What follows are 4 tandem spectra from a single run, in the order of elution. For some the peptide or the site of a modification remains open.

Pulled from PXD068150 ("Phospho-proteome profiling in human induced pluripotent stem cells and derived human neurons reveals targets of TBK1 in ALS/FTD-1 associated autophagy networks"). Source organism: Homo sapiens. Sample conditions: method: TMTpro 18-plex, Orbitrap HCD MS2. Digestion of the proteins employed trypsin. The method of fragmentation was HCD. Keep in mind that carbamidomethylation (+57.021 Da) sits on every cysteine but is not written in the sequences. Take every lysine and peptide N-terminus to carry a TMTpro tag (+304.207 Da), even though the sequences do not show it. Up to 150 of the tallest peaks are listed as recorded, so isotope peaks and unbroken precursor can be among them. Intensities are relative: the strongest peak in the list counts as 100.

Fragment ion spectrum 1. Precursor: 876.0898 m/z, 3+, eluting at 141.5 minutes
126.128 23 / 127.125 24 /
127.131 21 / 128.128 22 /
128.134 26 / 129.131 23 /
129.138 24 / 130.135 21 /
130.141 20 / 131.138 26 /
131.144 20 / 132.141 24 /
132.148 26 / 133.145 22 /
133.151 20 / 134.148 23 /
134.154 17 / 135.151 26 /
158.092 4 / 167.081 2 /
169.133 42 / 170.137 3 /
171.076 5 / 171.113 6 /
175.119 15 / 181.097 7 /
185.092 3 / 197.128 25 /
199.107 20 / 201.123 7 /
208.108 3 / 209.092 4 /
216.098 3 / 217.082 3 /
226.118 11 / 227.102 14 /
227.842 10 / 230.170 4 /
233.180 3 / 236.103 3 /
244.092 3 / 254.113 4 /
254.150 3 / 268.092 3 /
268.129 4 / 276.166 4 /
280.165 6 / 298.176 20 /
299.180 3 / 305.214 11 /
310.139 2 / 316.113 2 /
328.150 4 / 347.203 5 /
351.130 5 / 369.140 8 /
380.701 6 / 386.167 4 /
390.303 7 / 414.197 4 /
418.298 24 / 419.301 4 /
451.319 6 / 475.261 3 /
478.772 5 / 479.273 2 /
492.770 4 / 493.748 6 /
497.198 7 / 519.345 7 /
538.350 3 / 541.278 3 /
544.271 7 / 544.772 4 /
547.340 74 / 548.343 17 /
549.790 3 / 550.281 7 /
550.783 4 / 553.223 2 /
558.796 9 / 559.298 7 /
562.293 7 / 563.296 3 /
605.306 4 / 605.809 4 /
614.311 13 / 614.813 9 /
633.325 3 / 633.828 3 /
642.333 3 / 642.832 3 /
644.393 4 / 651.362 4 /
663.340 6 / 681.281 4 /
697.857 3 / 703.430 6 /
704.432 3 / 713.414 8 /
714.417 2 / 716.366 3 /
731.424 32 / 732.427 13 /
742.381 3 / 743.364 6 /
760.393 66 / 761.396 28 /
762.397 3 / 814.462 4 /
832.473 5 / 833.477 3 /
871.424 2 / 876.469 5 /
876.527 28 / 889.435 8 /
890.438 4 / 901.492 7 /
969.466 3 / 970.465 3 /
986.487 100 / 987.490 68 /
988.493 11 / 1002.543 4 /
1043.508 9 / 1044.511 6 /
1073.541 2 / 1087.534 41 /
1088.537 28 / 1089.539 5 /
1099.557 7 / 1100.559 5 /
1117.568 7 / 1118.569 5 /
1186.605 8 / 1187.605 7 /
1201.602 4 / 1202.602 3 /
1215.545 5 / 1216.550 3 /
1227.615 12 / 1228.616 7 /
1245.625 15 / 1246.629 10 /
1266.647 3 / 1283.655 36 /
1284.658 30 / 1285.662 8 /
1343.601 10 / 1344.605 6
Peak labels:
  126.128 reporter
  127.125 reporter
  127.131 reporter
  128.128 reporter
  128.134 reporter
  129.131 reporter
  129.138 reporter
  130.135 reporter
  130.141 reporter
  131.138 reporter
  131.144 reporter
  132.141 reporter
  132.148 reporter
  133.145 reporter
  133.151 reporter
  134.148 reporter
  134.154 reporter
  135.151 reporter
  158.092 y1-NH3
  167.081 internal-PS-H2O
  169.133 internal-PV-CO
  170.137 internal-PV-CO isotope
  171.113 internal-TP-CO
  175.119 y1
  181.097 internal-TP-H2O
  185.092 internal-PS
  197.128 internal-PV
  199.107 internal-TP
  201.123 internal-VT
  209.092 internal-EP-H2O
  216.098 internal-SQ
  217.082 internal-TD
  226.118 internal-QP
  227.102 internal-EP
  244.092 internal-DQ
  276.166 y2
  280.165 internal-PVT-H2O
  298.176 internal-PVT
  299.180 internal-PVT isotope
  305.214 intact tag
  310.139 internal-TPE-H2O
  328.150 internal-TPE
  347.203 y3
  380.701 y7 2+
  390.303 a1
  414.197 internal-PTSQ
  418.298 b1
  419.301 b1 isotope
  475.261 y4
  493.748 y9 2+
  519.345 a2
  544.271 y10 2+
  544.772 y10 2+ isotope
  547.340 b2
  548.343 b2 isotope
  562.293 y5
  563.296 y5 isotope
  633.325 y12-H2O 2+
  633.828 y12-H2O 2+ isotope
  642.333 y12 2+
  642.832 y12 2+ isotope
  644.393 b3
  663.340 y6
  703.430 a4
  704.432 a4 isotope
  713.414 b4-H2O
  714.417 b4-H2O isotope
  731.424 b4
  732.427 b4 isotope
  742.381 y7-H2O
  743.364 y7-NH3
  760.393 y7
  761.396 y7 isotope
  762.397 y7 2nd isotope
  814.462 b5-H2O
  832.473 b5
  833.477 b5 isotope
  871.424 y8-H2O
  889.435 y8
  890.438 y8 isotope
  901.492 b6-H3PO4
  969.466 y9-NH3
  970.465 y9-NH3 isotope
  986.487 y9
  987.490 y9 isotope
  988.493 y9 2nd isotope
  1002.543 b7-H3PO4
  1087.534 y10
  1088.537 y10 isotope
  1089.539 y10 2nd isotope
  1117.568 b8-H3PO4
  1118.569 b8-H3PO4 isotope
  1186.605 y11
  1187.605 y11 isotope
  1215.545 b8
  1216.550 b8 isotope
  1245.625 b9-H3PO4
  1246.629 b9-H3PO4 isotope
  1283.655 y12
  1284.658 y12 isotope
  1285.662 y12 2nd isotope
  1343.601 b9
  1344.605 b9 isotope
Plausible peptides: {"LEPSTS[Phospho]TDQPVTPEPTSQATR": "medium", "LEPSTST[Phospho]DQPVTPEPTSQATR": "very low"}

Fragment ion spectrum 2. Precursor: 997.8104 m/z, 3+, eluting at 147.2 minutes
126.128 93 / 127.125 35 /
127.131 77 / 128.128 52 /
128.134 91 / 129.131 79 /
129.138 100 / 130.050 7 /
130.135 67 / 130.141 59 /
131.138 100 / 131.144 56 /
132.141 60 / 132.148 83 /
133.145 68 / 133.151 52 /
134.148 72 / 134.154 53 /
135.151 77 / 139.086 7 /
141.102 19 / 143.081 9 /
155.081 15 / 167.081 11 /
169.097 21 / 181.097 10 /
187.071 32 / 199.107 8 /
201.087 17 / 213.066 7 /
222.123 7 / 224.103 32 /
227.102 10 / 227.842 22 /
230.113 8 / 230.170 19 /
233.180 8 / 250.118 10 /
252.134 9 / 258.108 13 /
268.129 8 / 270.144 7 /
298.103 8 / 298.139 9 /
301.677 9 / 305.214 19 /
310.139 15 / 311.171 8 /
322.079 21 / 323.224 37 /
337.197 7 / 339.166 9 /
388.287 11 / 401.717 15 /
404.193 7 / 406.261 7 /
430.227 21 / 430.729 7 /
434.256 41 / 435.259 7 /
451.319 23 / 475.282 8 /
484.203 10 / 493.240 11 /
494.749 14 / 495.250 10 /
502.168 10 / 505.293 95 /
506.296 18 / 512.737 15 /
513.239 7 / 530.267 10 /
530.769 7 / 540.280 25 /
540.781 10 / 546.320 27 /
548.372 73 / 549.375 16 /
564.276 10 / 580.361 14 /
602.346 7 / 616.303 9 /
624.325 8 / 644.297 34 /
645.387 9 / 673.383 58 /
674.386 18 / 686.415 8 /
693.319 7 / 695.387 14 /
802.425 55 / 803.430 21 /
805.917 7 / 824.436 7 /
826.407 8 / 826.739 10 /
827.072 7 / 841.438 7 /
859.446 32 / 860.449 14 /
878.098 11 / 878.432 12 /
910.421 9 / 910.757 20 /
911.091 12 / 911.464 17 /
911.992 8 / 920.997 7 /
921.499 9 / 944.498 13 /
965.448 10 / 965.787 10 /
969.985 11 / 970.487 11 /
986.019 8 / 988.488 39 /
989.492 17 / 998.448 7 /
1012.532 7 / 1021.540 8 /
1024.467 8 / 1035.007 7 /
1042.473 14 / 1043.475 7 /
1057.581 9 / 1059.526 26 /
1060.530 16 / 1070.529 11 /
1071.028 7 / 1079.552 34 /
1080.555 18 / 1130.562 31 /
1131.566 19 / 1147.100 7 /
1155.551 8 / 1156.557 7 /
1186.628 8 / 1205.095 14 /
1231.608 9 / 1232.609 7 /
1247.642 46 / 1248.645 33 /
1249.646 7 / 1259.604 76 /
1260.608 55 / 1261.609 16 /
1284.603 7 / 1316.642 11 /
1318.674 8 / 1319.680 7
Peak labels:
  126.128 reporter
  127.125 reporter
  127.131 reporter
  128.128 reporter
  128.134 reporter
  129.131 reporter
  129.138 reporter
  130.135 reporter
  130.141 reporter
  131.138 reporter
  131.144 reporter
  132.141 reporter
  132.148 reporter
  133.145 reporter
  133.151 reporter
  134.148 reporter
  134.154 reporter
  135.151 reporter
  298.139 internal-APE
  305.214 intact tag
  451.319 y1
  475.282 b2-H3PO4
  540.280 y7 2+
  540.781 y7 2+ isotope
  546.320 b3-H3PO4
  580.361 y2
  616.303 a3
  624.325 y9 2+
  644.297 b3
  695.387 y3
  824.436 y4
  910.421 y14-NH3 2+
  911.464 y5
  944.498 b7-H3PO4
  1024.467 b7-H2O
  1042.473 b7
  1043.475 b7 isotope
  1057.581 b8-H3PO4
  1079.552 y7
  1080.555 y7 isotope
  1155.551 b8
  1156.557 b8 isotope
  1186.628 b9-H3PO4
  1247.642 y9
  1248.645 y9 isotope
  1249.646 y9 2nd isotope
  1284.603 b9
  1318.674 y10
  1319.680 y10 isotope
Plausible peptides: {"ST[Phospho]APETAIECTQAPAPASEDEK": "low", "S[Phospho]TAPETAIECTQAPAPASEDEK": "low"}

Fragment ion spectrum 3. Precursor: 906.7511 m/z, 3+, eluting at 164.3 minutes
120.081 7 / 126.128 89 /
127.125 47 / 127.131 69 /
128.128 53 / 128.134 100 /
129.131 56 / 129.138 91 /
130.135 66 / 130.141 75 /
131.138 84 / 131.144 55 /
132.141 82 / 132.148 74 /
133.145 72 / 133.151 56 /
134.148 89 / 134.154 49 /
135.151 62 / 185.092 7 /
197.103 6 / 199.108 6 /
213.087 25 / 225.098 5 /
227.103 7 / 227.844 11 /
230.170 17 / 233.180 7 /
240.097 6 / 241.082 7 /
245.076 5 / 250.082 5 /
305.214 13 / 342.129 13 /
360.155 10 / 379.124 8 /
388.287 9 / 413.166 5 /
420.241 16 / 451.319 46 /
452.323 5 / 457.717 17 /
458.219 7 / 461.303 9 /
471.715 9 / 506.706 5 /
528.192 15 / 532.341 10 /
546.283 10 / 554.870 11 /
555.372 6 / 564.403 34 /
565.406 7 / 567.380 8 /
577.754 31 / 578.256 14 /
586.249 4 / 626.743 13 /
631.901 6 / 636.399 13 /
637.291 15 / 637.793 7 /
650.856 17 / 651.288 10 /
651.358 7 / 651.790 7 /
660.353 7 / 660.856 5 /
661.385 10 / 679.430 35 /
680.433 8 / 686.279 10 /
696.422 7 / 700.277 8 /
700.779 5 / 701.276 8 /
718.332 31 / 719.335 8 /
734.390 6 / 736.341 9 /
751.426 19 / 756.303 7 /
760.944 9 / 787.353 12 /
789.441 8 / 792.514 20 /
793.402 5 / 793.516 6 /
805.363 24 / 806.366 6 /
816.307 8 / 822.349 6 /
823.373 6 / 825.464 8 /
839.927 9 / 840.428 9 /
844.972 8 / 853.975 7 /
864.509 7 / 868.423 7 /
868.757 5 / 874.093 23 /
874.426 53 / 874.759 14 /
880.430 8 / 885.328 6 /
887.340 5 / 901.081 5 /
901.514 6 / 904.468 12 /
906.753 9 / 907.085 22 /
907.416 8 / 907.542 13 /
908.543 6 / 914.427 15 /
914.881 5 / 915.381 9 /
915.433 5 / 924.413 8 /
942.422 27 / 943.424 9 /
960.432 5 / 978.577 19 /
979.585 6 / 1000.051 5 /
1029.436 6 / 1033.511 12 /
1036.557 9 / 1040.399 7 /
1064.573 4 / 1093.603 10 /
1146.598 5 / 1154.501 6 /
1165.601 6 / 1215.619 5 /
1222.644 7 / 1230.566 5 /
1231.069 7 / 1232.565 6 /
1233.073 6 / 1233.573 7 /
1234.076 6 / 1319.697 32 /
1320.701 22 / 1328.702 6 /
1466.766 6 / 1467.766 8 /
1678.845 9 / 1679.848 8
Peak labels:
  120.081 F immonium
  126.128 reporter
  127.125 reporter
  127.131 reporter
  128.128 reporter
  128.134 reporter
  129.131 reporter
  129.138 reporter
  130.135 reporter
  130.141 reporter
  131.138 reporter
  131.144 reporter
  132.141 reporter
  132.148 reporter
  133.145 reporter
  133.151 reporter
  134.148 reporter
  134.154 reporter
  135.151 reporter
  185.092 internal-PD-CO
  197.103 internal-SH-CO
  199.108 internal-PE-CO
  213.087 internal-PD
  225.098 internal-SH
  227.103 internal-PE
  245.076 internal-ED
  305.214 intact tag
  342.129 internal-PED
  360.155 internal-PDF
  413.166 internal-PEDA
  420.241 b1
  451.319 y1
  452.323 y1 isotope
  471.715 b7-H3PO4 2+
  528.192 internal-PEDAD
  546.283 b3-H3PO4
  564.403 y2
  565.406 y2 isotope
  577.754 b9-H3PO4 2+
  578.256 b9-H3PO4 2+ isotope
  586.249 internal-PDFPE
  626.743 b9 2+
  651.288 b10-H3PO4 2+
  651.790 b10-H3PO4 2+ isotope
  660.353 y9 2+
  660.856 y9 2+ isotope
  679.430 y3
  680.433 y3 isotope
  700.277 b10 2+
  700.779 b10 2+ isotope
  701.276 internal-PDFPED
  718.332 b5-H3PO4
  719.335 b5-H3PO4 isotope
  792.514 y4
  793.516 y4 isotope
  805.363 b6-H3PO4
  806.366 b6-H3PO4 isotope
  816.307 b5
  839.927 y12 2+
  840.428 y12 2+ isotope
  874.093 prec-H3PO4 3+
  874.426 prec-H3PO4 3+ isotope
  874.759 prec-H3PO4 3+ 2nd isotope
  885.328 b6-H2O
  901.081 prec-NH3 3+
  906.753 prec 3+
  907.085 prec 3+ isotope
  907.416 prec 3+ 2nd isotope
  914.881 b15-H3PO4 2+
  915.381 b15-H3PO4 2+ isotope
  942.422 b7-H3PO4
  943.424 b7-H3PO4 isotope
  978.577 y6
  979.585 y6 isotope
  1040.399 b7
  1093.603 y7
  1154.501 b9-H3PO4
  1222.644 y8
  1319.697 y9
  1320.701 y9 isotope
  1466.766 y10
  1467.766 y10 isotope
  1678.845 y12
  1679.848 y12 isotope
Plausible peptides: {"DGS[Phospho]GDSHPDFPEDADIDLK": "high"}
Backbone bonds with an ion: 12 of 18

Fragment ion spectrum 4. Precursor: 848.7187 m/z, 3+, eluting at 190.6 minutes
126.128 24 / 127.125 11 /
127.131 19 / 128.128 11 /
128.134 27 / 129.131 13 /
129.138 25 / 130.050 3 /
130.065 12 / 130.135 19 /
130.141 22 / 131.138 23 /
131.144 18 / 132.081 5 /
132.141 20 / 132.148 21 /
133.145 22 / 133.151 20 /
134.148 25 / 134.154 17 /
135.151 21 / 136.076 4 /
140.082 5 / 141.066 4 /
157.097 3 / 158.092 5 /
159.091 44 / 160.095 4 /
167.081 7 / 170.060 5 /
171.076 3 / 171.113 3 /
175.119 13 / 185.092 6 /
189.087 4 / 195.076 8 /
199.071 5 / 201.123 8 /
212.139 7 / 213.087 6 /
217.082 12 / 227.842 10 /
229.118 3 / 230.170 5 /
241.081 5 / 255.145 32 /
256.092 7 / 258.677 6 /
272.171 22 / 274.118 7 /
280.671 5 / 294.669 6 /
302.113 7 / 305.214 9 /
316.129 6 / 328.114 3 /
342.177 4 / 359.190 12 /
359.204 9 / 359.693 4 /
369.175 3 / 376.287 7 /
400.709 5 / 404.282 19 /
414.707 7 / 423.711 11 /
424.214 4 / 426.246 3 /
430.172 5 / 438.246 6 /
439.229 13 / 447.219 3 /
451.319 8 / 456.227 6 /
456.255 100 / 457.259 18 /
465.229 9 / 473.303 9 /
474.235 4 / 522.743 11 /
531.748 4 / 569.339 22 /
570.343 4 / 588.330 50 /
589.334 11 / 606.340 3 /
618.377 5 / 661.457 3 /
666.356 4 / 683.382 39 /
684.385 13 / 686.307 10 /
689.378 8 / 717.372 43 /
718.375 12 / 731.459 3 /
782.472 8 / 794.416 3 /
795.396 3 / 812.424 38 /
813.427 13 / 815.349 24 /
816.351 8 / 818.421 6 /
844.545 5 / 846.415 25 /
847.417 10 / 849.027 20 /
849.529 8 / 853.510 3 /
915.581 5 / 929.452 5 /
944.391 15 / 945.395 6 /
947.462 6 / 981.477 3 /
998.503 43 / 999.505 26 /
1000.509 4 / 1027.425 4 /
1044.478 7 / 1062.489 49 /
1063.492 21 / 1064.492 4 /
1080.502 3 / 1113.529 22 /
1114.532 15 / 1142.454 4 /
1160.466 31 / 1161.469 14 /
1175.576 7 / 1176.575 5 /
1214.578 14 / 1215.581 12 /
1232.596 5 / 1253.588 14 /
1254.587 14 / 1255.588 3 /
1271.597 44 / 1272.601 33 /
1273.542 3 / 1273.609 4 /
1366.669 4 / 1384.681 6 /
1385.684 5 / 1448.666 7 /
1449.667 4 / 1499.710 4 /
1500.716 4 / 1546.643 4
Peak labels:
  126.128 reporter
  127.125 reporter
  127.131 reporter
  128.128 reporter
  128.134 reporter
  129.131 reporter
  129.138 reporter
  130.135 reporter
  130.141 reporter
  131.138 reporter
  131.144 reporter
  132.141 reporter
  132.148 reporter
  133.145 reporter
  133.151 reporter
  134.148 reporter
  134.154 reporter
  135.151 reporter
  157.097 internal-PS-CO
  158.092 y1-NH3
  159.091 W immonium
  160.095 W immonium isotope
  167.081 internal-PS-H2O
  171.113 internal-LG
  175.119 y1
  185.092 internal-PS
  189.087 internal-TD-CO
  199.071 internal-TD-H2O
  201.123 internal-DL-CO
  217.082 internal-TD
  229.118 internal-DL
  255.145 y2-NH3
  272.171 y2
  274.118 internal-DW-CO
  302.113 internal-DW
  305.214 intact tag
  316.129 internal-WE
  342.177 y3-NH3
  359.204 y3
  376.287 a1
  404.282 b1
  430.172 internal-WEN
  438.246 y4-H2O
  439.229 y4-NH3
  456.255 y4
  457.259 y4 isotope
  473.303 b2-H3PO4
  569.339 y5
  570.343 y5 isotope
  588.330 b3-H3PO4
  589.334 b3-H3PO4 isotope
  666.356 y6-NH3
  683.382 y6
  684.385 y6 isotope
  686.307 b3
  717.372 b4-H3PO4
  718.375 b4-H3PO4 isotope
  794.416 y7-H2O
  795.396 y7-NH3
  812.424 y7
  813.427 y7 isotope
  815.349 b4
  816.351 b4 isotope
  846.415 b5-H3PO4
  847.417 b5-H3PO4 isotope
  944.391 b5
  945.395 b5 isotope
  947.462 b6-H3PO4
  981.477 y8-NH3
  998.503 y8
  999.505 y8 isotope
  1000.509 y8 2nd isotope
  1027.425 b6-H2O
  1062.489 b7-H3PO4
  1063.492 b7-H3PO4 isotope
  1064.492 b7-H3PO4 2nd isotope
  1113.529 y9
  1114.532 y9 isotope
  1142.454 b7-H2O
  1160.466 b7
  1161.469 b7 isotope
  1175.576 b8-H3PO4
  1176.575 b8-H3PO4 isotope
  1214.578 y10
  1215.581 y10 isotope
  1232.596 b9-H3PO4
  1253.588 y11-H2O
  1254.587 y11-H2O isotope
  1255.588 y11-H2O 2nd isotope
  1271.597 y11
  1272.601 y11 isotope
  1273.542 b8
  1273.609 y11 2nd isotope
  1366.669 y12-H2O
  1384.681 y12
  1385.684 y12 isotope
  1448.666 b11-H3PO4
  1449.667 b11-H3PO4 isotope
  1499.710 y13
  1500.716 y13 isotope
  1546.643 b11
Plausible peptides: {"VS[Phospho]DEETDLGTDWENLPSPR": "high"}
Backbone bonds with an ion: 17 of 18